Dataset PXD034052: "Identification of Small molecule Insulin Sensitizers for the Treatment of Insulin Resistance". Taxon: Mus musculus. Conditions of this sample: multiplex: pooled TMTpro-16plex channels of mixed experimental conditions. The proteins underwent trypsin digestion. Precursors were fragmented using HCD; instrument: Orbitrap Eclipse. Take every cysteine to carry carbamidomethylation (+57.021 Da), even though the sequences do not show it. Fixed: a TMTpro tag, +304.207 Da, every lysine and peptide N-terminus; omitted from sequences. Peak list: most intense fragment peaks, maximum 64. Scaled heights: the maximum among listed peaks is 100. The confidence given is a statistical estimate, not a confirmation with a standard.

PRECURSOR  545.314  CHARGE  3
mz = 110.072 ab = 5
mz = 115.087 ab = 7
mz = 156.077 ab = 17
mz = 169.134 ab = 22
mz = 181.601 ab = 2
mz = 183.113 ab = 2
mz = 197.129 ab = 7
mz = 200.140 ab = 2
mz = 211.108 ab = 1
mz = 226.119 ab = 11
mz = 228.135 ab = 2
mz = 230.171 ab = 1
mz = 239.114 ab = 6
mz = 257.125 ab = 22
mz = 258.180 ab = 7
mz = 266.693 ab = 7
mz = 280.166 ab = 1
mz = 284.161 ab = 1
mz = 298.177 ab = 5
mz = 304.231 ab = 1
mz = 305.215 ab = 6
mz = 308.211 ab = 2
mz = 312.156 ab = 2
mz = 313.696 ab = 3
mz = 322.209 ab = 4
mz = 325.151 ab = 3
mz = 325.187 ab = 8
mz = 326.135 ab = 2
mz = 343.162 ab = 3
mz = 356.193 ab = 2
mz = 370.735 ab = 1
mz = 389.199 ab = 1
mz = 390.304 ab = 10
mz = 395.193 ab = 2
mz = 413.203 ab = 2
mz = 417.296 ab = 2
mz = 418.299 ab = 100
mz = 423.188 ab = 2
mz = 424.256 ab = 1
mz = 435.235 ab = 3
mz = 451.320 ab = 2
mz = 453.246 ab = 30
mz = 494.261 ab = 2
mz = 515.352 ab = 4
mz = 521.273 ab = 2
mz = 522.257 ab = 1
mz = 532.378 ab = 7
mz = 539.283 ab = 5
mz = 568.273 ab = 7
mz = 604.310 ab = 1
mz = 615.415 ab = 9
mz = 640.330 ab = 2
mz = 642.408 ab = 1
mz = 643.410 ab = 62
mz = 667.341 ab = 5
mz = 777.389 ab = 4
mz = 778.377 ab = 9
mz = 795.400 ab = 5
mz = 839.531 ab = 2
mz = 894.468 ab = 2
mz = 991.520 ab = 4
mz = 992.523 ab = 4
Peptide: LPQPVYETVQR
Reliability: strong
Modifications: only the fixed ones
Calculated mass: 1632.9160 Da
Cleavages seen: 5 of 10
From protein: tRNA-dihydrouridine(20) synthase [NAD(P)+]-like (Dus2, Q9D7B1)
Taxon: Mus musculus
Assignments: 169.134: internal PV-CO; 197.129: internal PV; 200.140: internal VQ-CO; 226.119: internal PQ; 228.135: internal VQ; 305.215: cleaved tag; 325.187: internal QPV; 389.199: y6-H2O++; 390.304: a1+; 418.299: b1+; 515.352: b2+; 615.415: a3+; 643.410: b3+; 777.389: y6-H2O+; 778.377: y6-NH3+; 795.400: y6+; 839.531: b5+; 894.468: y7+; 991.520: y8+; 992.523: y8+ 13C